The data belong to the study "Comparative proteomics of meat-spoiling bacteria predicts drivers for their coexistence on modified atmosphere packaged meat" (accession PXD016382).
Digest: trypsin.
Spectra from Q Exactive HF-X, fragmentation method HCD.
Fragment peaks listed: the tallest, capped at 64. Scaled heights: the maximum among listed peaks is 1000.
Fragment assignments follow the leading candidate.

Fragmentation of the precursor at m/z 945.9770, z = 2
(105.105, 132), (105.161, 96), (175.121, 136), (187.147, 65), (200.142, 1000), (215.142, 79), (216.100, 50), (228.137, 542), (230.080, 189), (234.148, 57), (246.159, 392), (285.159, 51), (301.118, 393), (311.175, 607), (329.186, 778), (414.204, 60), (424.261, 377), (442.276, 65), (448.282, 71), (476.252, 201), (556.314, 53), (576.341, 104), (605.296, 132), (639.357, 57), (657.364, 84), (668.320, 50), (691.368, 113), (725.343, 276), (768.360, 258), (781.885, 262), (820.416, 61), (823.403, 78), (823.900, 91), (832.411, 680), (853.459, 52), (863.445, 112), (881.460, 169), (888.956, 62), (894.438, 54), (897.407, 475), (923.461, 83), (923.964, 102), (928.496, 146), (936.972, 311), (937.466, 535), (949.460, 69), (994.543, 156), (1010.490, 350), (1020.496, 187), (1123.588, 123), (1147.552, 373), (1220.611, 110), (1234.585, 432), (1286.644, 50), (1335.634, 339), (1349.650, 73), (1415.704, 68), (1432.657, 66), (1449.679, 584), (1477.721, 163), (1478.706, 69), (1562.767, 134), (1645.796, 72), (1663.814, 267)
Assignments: [(175.121, "y1"), (246.159, "y2"), (476.252, "y4"), (605.296, "y5"), (768.360, "y6"), (897.407, "y7"), (1010.490, "y8"), (1147.552, "y9"), (1234.585, "y10"), (1335.634, "y11"), (668.320, "y11^2+"), (1449.679, "y12"), (725.343, "y12^2+"), (1562.767, "y13"), (781.885, "y13^2+"), (1663.814, "y14"), (832.411, "y14^2+"), (888.956, "y15^2+"), (228.137, "b2"), (329.186, "b3"), (442.276, "b4"), (556.314, "b5"), (657.364, "b6"), (881.460, "b8"), (994.543, "b9"), (1123.588, "b10"), (1286.644, "b11"), (1415.704, "b12"), (1645.796, "b14"), (823.403, "b14^2+"), (1432.657, "y12-NH3"), (823.900, "y14-NH3^2+"), (311.175, "b3-H2O"), (424.261, "b4-H2O"), (639.357, "b6-H2O"), (863.445, "b8-H2O"), (200.142, "a2"), (853.459, "a8"), (936.972, "parent-H2O^2+"), (937.466, "parent-NH3^2+"), (187.147, "internal-IT-CO"), (215.142, "internal-IT"), (216.100, "internal-NT")]
Proposed peptides: {"[Carbamidomethyl]-GITINTSHIEYETEAR": "good"}
Monoisotopic mass: 1889.9119 Da
Precursor mass error: +14.5 ppm
Cleavages seen: 14 of 15
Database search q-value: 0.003
Measured neutral mass: 1889.939 Da